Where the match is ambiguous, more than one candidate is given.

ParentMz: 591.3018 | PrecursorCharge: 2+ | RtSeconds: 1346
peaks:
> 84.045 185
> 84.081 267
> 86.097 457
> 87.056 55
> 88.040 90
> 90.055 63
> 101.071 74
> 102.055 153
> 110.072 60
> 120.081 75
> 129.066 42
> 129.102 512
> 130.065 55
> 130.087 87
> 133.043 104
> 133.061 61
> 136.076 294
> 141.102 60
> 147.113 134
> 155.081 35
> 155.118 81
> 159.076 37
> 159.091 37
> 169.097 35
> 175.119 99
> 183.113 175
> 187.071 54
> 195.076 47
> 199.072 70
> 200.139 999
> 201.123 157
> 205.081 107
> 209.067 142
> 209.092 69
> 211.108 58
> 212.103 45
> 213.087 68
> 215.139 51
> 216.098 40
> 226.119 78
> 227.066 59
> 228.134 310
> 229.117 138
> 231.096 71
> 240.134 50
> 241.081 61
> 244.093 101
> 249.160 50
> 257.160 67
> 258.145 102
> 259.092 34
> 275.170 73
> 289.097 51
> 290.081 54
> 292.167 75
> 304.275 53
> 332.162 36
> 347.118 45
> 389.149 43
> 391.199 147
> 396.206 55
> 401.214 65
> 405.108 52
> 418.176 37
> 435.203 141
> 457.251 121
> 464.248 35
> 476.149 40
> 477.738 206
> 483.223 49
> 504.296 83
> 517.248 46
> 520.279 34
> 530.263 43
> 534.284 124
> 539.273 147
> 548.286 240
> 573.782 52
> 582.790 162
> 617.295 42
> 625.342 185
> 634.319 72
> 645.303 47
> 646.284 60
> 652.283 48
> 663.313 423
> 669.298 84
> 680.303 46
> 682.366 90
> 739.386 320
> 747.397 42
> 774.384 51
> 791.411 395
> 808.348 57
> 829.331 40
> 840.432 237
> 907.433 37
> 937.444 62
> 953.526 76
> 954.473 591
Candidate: NLYKDLC(cam)QK, almost certain, 99%
Mods: carbamidomethylation on C7 | Chemical formula: C51H84N14O16S | Calculated monoisotopic mass: 1180.5910 Da | Precursor error: -1.7 ppm | Backbone bonds with an ion: 8 of 8 | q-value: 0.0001 | Organism: Toxoplasma gondii | Measured neutral mass: 1180.589 Da
Peaks accounted for:
immonium Q-NH3: 84.045
immonium K-NH3: 84.081
immonium L/I: 86.097
a1: 87.056
immonium D: 88.040
immonium Q: 101.071
y1-H2O: 129.102
y1-NH3: 130.087
immonium C(cam): 133.043
immonium Y: 136.076
y1: 147.113
a2: 200.139
b2-NH3: 211.108
b2: 228.134
y2-H2O: 257.160
y2-NH3: 258.145
y2: 275.170
internal-C(cam)Q: 289.097
internal-YK: 292.167
y5++: 332.162
internal-DLC(cam): 389.149
b3: 391.199
y6++: 396.206
y3-NH3: 418.176
y3: 435.203
y7++: 477.738
internal-KDLC(cam): 517.248
internal-LYKD: 520.279
y8++: 534.284
y4: 548.286
p-NH3++: 582.790
b5-NH3: 617.295
b5: 634.319
y5-H2O: 645.303
y5-NH3: 646.284
y5: 663.313
b6: 747.397
y6-NH3: 774.384
y6: 791.411
b7: 907.433
y7-NH3: 937.444
y7: 954.473
Probable co-eluting peptide: EVLTGGPAPNAR (2+, m/z 591.32): y1 175.119, b2 229.117, y4 457.251, y6 625.342, y7 682.366, y8 739.386, y9 840.432

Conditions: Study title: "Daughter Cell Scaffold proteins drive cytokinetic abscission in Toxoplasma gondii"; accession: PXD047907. Taxonomy: Toxoplasma gondii GT1. The study characterises Daughter Cell Scaffold proteins (DCS1, DCS2, PP2A-B2/DCS3) needed for cytokinetic abscission in Toxoplasma gondii tachyzoites. HA-tagged auxin-degradable strains and the parental Tir1 strain were used in anti-HA co-immunoprecipitations, with input and bound fractions analysed by mass spectrometry to find interacting partners. Sample conditions: material: tachyzoites. Protein digestion was performed with trypsin. The mass spectrometer used for acquisition was Q Exactive.